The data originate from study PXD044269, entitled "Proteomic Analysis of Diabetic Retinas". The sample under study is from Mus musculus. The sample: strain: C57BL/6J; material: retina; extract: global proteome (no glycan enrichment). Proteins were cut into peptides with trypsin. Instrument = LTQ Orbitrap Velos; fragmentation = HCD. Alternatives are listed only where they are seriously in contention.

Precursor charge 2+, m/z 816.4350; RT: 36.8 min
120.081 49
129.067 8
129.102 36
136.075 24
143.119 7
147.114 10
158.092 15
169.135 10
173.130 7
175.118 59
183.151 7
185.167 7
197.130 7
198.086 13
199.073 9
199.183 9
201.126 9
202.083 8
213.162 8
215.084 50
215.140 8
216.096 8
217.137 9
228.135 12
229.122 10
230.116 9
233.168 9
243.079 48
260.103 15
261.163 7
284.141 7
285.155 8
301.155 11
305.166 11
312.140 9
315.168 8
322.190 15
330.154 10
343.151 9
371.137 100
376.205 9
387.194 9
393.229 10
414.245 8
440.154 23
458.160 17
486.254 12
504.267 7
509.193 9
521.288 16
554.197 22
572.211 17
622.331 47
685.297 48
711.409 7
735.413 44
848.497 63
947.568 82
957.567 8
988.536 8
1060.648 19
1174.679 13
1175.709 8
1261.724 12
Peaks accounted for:
immonium F: 120.081
y1-NH3+: 158.092
y1+: 175.118
int. LT-H2O: 197.130
int. QS-H2O: 198.086
int. SN: 202.083
a2+: 215.084
int. LT: 215.140
int. QS: 216.096
int. VQ: 228.135
b2+: 243.079
y2-NH3+: 305.166
int. VQS: 315.168
y2+: 322.190
b3+: 371.137
y3+: 393.229
b4-H2O+: 440.154
y4+: 521.288
b5-H2O+: 554.197
b5+: 572.211
y5+: 622.331
b6+: 685.297
y6+: 735.413
y7+: 848.497
y8+: 947.568
y9+: 1060.648
y10+: 1174.679
y11+: 1261.724
Hits:
1. C(pyrocam)VQSNIVLLTQAFR 75%
2. another sequence or form 25%